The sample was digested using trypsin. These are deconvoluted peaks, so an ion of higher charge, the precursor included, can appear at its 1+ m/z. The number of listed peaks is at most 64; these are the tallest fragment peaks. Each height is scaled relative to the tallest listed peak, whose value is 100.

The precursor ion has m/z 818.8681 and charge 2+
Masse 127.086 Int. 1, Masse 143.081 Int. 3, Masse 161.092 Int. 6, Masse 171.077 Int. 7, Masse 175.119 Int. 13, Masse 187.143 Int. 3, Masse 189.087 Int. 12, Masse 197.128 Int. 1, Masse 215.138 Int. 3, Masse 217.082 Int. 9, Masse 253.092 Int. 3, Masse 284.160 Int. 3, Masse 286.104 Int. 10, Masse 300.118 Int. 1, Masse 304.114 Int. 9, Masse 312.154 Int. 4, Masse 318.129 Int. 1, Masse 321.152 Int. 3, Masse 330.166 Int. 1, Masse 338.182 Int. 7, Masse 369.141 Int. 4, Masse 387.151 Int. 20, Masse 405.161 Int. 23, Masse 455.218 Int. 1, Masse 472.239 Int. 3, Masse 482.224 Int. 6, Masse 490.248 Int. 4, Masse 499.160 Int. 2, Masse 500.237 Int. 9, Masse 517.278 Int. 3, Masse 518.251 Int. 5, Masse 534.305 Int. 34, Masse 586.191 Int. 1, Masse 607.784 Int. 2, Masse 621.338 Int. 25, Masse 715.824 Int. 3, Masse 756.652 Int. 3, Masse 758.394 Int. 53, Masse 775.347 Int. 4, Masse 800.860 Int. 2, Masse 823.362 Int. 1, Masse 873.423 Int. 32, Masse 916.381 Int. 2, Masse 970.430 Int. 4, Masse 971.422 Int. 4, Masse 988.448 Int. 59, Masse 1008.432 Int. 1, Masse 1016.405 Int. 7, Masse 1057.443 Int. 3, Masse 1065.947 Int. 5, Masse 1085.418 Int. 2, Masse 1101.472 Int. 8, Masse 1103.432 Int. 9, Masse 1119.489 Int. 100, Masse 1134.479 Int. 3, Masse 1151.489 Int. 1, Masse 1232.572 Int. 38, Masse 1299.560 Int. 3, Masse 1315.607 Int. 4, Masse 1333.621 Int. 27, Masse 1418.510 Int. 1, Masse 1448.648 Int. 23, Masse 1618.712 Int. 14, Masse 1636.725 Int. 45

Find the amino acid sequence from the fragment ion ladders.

The 2+ precursor ion, m/z 818.8681, has neutral mass 1635.722 Da.

Take water plus a proton (19.018) as the start and read the y series from the C-terminus:
y1 175.119: +156.101 = R
y2 338.182: +163.063 = Y
y4 534.305: +196.123 = a gap (could be P + V, in either order)
y5 621.338: +87.033 = S
y6 758.394: +137.056 = H
y7 873.423: +115.029 = D
y8 988.448: +115.025 = D
y9 1119.489: +131.041 = M
y10 1232.572: +113.083 = L/I
y11 1333.621: +101.049 = T
y12 1448.648: +115.027 = D
Step from the last y ion to MH+: 188.08 = a gap (could be G + M, or S + T, in either order)

Here is the b series, read from the N-terminus and starting from a proton (1.007):
b2 189.087: +188.080 = a gap (could be G + M, or S + T, in either order)
b3 304.114: +115.027 = D
b4 405.161: +101.047 = T
b5 518.251: +113.090 = L/I
b? 1016.405: +498.154 = a stretch that the mass alone does not identify
b? 1103.432: +87.027 = S
b? 1299.560: +196.128 = a gap (could be P + V, in either order)
The gap from the last b ion to the whole peptide (MH+, less water) is 319.16, which corresponds to a gap (could be R + Y, in either order)

Combined: {188.080}DTLMDDHS{196.128}YR. These steps give only the mass of each gap. L = Leu or Ile.

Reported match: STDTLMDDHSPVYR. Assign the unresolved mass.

Gap 188.080 -> ST (188.080)
Gap 196.128 -> PV (196.121)
Whole peptide: calculated 1635.720 Da, measured 1635.722.

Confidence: confident, 99%
Annotated peaks:
161.092,a(2)
171.077,b(2)-H2O
175.119,y(1)
187.143,int. TL-CO
189.087,b(2)
197.128,int. PV
215.138,int. TL
217.082,int. TD
253.092,int. DH
284.160,int. SPV
286.104,b(3)-H2O
300.118,int. TDT-H2O
304.114,b(3)
312.154,int. DTL-H2O
318.129,int. TDT
321.152,y(2)-NH3
330.166,int. DTL
338.182,y(2)
387.151,b(4)-H2O
405.161,b(4)
490.248,a(5)
499.160,int. MDDH
500.237,b(5)-H2O
517.278,y(4)-NH3
518.251,b(5)
534.305,y(4)
607.784,y(10)-H2O++
621.338,y(5)
715.824,y(12)-H2O++
758.394,y(6)
775.347,y(13)++
873.423,y(7)
970.430,y(8)-H2O
971.422,y(8)-NH3
988.448,y(8)
1016.405,b(9)
1085.418,b(10)-H2O
1101.472,y(9)-H2O
1103.432,b(10)
1119.489,y(9)
1232.572,y(10)
1299.560,b(12)
1315.607,y(11)-H2O
1333.621,y(11)
1448.648,y(12)
1636.725,prec